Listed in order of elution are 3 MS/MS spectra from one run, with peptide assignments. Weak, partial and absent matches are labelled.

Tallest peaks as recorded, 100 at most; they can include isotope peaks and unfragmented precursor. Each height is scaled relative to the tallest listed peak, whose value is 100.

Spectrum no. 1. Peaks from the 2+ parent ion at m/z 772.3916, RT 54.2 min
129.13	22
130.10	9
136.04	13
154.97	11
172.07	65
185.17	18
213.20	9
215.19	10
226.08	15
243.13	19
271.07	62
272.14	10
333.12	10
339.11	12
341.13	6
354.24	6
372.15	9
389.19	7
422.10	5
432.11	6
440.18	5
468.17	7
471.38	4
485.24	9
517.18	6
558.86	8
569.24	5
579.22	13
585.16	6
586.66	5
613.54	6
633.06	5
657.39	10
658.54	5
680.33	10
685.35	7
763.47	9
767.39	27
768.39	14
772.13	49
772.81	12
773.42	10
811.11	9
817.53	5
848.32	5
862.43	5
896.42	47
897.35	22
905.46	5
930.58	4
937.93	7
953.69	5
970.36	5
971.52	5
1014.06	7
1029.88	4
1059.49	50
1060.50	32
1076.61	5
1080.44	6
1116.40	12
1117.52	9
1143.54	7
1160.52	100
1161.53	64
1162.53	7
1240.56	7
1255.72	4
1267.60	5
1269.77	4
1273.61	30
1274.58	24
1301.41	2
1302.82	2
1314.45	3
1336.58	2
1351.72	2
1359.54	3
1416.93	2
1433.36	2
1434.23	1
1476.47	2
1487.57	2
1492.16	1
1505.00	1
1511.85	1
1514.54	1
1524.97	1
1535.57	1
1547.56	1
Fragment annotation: immonium Y (136.04) | b2-NH3 (154.97) | b2 (172.07) | a3 (243.13) | b3 (271.07) | y3 (333.12) | y4 (432.11) | b5-NH3 (468.17) | b5 (485.24) | y5 (579.22) | y6 (680.33) | precursor-H2O++ (763.47) | y7 (767.39) | y7 iso1 (768.39) | y8 (896.42) | y8 iso1 (897.35) | y9 (1059.49) | y9 iso1 (1060.50) | y10-NH3 (1143.54) | y10 (1160.52) | y10 iso1 (1161.53) | y11-H2O (1255.72) | y11 (1273.61) | y11 iso1 (1274.58) | b13-H2O (1351.72)
Proposed peptides: {"GNVITYESTFVSAR": "firm"}
PTMs: none
Precursor error: +0.5 ppm
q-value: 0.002

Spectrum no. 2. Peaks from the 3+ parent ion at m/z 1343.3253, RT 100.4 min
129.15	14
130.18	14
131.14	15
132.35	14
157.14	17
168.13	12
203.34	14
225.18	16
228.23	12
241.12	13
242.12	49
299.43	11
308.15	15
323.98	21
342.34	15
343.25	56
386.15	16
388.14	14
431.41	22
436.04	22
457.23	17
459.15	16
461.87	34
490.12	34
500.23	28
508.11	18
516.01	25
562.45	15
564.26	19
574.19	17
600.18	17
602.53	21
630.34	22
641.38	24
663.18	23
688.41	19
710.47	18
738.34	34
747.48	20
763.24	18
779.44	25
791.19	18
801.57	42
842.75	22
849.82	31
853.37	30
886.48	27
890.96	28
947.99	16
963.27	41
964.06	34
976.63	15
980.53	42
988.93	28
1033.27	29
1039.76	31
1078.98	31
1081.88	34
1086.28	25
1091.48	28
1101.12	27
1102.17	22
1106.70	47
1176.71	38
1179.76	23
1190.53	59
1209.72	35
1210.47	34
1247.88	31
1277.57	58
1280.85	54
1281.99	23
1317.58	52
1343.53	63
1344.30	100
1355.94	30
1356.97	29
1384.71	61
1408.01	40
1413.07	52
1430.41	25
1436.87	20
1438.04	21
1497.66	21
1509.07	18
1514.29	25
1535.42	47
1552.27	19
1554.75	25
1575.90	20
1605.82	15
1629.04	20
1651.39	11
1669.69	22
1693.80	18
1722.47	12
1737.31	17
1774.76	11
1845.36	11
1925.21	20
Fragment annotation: y1-H2O (129.15) | b2-NH3 (225.18) | b2 (242.12) | b3 (343.25) | y6 (738.34) | y7 (853.37) | b9 or y17++ (963.27) | b10 (1091.48) | y20++ (1106.70) | y10 (1209.72) | y23++ (1277.57) | y11 (1280.85) | y11 iso1 (1281.99) | b12 (1317.58) | y25++ (1355.94) | b28++ (1438.04) | y31++ (1669.69) | b33-H2O++ (1774.76)
Proposed peptides: {"LQTEFAESGQLIGVDLNTGEPMISSEAGIWDNYSVKK at M+1": "fair", "LQTEFAESGQLIGVDLN[Deamidated]TGEPMISSEAGIWDNYSVKK": "speculative"}
The 1 Da shift has two readings: isotope or deamidation.

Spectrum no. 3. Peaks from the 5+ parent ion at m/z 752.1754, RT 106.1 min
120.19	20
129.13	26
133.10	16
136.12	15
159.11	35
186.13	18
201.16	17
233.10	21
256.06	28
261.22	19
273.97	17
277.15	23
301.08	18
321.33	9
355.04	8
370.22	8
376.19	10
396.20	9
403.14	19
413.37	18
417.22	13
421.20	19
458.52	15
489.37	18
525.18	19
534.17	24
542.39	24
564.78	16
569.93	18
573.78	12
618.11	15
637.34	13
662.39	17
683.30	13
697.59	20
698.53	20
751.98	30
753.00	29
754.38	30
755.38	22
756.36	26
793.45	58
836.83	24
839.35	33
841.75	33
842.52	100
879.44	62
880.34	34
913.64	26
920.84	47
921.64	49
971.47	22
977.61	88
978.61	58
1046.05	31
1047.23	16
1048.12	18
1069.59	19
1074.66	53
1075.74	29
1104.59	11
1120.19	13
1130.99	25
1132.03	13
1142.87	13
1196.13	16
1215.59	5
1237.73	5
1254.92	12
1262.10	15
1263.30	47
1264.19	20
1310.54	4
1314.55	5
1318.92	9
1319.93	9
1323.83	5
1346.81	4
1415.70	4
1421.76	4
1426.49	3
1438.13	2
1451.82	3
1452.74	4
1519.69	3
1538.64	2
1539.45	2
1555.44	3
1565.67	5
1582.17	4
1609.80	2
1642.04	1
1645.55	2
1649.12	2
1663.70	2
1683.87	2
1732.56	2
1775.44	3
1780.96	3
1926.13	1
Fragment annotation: immonium F (120.19) | y1-H2O (129.13) | immonium Y (136.12) | immonium W (159.11) | b2-H2O (256.06) | b2 (273.97) | b3-H2O (403.14) | b3 (421.20) | y7++ (458.52) | b4 (534.17) | y9++ (564.78) | b5 (662.39) | y18+++ (754.38) | y13++ (839.35) | y20+++ (841.75) | y21+++ (879.44) | y14++ (920.84) | y15++ (977.61) | y16++ (1046.05) | y17++ (1074.66) | b19++ (1104.59) | y18++ (1130.99) | b11-H2O (1215.59) | y20++ (1262.10) | b22++ (1314.55) | y21++ (1318.92) | y25++ (1519.69)
Proposed peptides: {"WSFLQGQDSAIFDLGHLYEEYQGRLQEELRK at M+1": "firm"}
PTMs: none
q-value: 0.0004

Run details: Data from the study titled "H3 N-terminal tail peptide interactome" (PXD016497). Species of origin: Xenopus laevis. Sample conditions: material: egg extract; extract: biotinylated H3.3 N-terminal tail peptide pull-down, streptavidin beads. Proteolytic enzyme: trypsin. Spectra were acquired by HCD fragmentation; the instrument was Orbitrap Fusion. The fragment scans are low resolution (about ±0.5 m/z).